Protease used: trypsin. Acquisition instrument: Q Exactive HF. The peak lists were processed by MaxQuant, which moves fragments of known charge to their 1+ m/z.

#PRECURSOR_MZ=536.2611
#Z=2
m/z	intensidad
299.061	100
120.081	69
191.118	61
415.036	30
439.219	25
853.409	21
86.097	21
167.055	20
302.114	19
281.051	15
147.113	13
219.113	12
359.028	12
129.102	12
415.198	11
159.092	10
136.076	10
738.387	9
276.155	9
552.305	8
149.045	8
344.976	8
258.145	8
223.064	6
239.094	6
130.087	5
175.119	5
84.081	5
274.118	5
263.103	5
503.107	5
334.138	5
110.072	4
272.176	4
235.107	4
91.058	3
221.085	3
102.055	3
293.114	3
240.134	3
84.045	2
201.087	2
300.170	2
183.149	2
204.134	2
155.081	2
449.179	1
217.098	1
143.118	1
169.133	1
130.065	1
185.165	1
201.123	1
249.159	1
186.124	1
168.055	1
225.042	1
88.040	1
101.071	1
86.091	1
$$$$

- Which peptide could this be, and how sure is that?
  AFDWIYEK
Match confidence: 0.99

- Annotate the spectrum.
  imm. E-H2O (84.05) | imm. K-NH3 (84.08) | imm. L/I (86.10) | imm. D (88.04) | imm. E (102.06) | imm. F (120.08) | y(1)-H2O (129.10) | y(1)-NH3 (130.09) | imm. Y (136.08) | y(1) (147.11) | imm. W (159.09) | a(2) (191.12) | b(2) (219.11) | int FD-CO (235.11) | y(2)-H2O (258.15) | int FD (263.10) | int WI-CO (272.18) | int DW-CO (274.12) | y(2) (276.16) | int YE (293.11) | int WI (300.17) | int DW (302.11) | b(3) (334.14) | int DWI (415.20) | y(3) (439.22) | int FDW (449.18) | y(4) (552.31) | y(5) (738.39) | y(6) (853.41)